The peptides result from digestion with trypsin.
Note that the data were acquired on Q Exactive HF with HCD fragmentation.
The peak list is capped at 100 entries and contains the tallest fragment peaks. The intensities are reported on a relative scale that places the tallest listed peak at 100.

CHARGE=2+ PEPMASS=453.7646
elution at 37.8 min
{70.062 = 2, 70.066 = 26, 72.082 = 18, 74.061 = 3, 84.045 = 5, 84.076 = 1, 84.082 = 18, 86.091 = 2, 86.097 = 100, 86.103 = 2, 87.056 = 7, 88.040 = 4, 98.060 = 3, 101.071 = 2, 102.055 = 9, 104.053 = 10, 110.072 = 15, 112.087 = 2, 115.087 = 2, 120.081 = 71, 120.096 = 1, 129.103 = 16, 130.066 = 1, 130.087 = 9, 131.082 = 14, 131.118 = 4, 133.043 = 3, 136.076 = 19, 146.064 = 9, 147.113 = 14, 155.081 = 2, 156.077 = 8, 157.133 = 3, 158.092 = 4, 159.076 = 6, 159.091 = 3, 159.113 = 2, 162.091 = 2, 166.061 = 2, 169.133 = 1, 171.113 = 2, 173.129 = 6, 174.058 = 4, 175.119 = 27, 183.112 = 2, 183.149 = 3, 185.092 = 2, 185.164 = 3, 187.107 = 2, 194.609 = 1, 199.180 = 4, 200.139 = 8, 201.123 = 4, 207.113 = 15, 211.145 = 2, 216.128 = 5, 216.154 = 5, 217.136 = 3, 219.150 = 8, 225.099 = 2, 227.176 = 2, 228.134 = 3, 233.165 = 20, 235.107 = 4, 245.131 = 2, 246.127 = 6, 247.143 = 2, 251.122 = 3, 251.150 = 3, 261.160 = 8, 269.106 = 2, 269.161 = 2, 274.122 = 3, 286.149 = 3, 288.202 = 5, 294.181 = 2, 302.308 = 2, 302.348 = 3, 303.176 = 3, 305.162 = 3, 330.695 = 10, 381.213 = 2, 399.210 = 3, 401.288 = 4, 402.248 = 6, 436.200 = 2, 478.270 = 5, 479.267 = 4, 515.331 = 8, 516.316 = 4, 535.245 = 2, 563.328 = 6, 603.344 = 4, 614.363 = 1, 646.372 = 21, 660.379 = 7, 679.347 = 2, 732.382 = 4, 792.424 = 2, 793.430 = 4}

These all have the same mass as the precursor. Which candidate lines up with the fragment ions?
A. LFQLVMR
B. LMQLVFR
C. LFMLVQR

Option C. The matched b and y ions number 4 for A, 3 for B and 7 for C.

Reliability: 0.99
Fragment matches:
- y1, 175.119
- y2, 303.176
- y3, 402.248
- y4, 515.331
- y5, 646.372
- y6, 793.430
- b2, 261.160
- y1-NH3, 158.092
- y2-NH3, 286.149
- a2, 233.165
- int VQ-CO, 200.139
- int ML-CO, 217.136
- int VQ, 228.134
- int ML, 245.131
- immonium V, 72.082
- immonium Q-NH3, 84.045
- immonium L/I, 86.097
- immonium Q, 101.071
- immonium M, 104.053
- immonium R-NH3, 112.087
- immonium F, 120.081